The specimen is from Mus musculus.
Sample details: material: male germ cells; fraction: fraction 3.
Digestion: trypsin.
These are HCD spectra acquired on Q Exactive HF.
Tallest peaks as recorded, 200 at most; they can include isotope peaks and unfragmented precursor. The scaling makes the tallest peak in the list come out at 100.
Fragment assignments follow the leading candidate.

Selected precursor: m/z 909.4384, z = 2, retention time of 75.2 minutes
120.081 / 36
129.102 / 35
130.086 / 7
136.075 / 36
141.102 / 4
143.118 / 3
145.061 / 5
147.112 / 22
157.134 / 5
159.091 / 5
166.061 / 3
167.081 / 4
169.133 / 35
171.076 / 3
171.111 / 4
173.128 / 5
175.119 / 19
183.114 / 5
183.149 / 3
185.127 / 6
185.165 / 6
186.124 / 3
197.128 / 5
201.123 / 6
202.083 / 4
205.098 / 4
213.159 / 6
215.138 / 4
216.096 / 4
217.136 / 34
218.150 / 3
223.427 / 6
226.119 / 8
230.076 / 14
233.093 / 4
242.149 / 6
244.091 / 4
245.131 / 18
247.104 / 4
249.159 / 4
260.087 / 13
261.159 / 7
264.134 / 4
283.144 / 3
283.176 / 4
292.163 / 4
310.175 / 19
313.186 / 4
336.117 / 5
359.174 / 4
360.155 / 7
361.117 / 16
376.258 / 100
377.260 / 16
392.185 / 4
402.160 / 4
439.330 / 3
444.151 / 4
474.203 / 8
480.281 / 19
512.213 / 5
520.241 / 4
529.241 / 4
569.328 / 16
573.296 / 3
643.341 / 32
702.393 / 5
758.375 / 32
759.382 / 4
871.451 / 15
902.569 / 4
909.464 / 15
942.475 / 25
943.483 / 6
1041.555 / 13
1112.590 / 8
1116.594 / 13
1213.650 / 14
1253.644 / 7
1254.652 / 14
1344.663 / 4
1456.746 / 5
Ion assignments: y1+ +K 147.11; y2+ +Y 310.18; y4+ +GI 480.28; y5+ +Y 643.34; y6+ +N[+0.9840] 758.38; y7+ +L 871.45; y8+ +A 942.48; y9+ +V 1041.56; y10+ +A 1112.59; y11+ +T 1213.65; y12+ +M 1344.66; b2+ +LM 245.13; b3+ +N 359.17; b4+ +D 474.20; y1-H2O+ 129.10; y1-NH3+ 130.09; y2-H2O+ 292.16; a2+ 217.14; int. AVA 242.15; int. N[+0.9840]YG 336.12; int. MND 361.12; imm(Y) 136.08; y6+ iso1 759.38; y8+ iso1 943.48
Best match: LMNDMTAVALN[+0.9840]YGIYK
Probability correct: 0.99
Molecular formula: C81H128N18O25S2; Error: -6.4 ppm; Backbone bonds with an ion: 13 of 15; Protein match: Heat shock protein 105 kDa (Hsph1, Q61699); Residues: 170-185; Measured neutral mass: 1816.862 Da